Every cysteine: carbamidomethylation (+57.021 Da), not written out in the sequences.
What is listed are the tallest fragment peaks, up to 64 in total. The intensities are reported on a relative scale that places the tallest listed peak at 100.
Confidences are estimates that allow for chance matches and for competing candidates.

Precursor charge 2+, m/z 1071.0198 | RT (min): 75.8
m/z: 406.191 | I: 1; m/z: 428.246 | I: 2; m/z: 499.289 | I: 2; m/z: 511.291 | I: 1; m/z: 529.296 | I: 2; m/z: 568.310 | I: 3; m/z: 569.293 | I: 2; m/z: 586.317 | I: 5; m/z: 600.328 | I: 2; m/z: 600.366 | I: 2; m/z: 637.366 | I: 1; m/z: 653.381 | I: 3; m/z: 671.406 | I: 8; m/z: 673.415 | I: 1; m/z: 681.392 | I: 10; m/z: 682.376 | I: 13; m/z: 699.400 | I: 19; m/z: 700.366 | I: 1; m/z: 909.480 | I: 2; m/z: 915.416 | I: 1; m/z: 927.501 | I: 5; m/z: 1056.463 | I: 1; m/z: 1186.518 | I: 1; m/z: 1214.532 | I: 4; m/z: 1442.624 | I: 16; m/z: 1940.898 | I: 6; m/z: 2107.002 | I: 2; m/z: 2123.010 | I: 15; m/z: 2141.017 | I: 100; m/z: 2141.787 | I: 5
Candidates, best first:
  VTLNTGLPMGTYCDVISGDK: 90%
Elemental formula: C91H149N23O32S2
Mass error: +3.3 ppm
Marked peaks: y4 at 406.191 | y9 at 1056.463 | y11 at 1214.532 | y13 at 1442.624 | y18 at 1940.898 | b4 at 428.246 | b5 at 529.296 | b6 at 586.317 | b7 at 699.400 | b9 at 927.501 | y6-H2O at 600.328 | b5-H2O at 511.291 | b6-H2O at 568.310 | b6-NH3 at 569.293 | b7-H2O at 681.392 | b7-NH3 at 682.376 | b9-H2O at 909.480 | a7 at 671.406 | p at 2141.017

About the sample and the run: enzyme=trypsin. Measured on timsTOF Pro.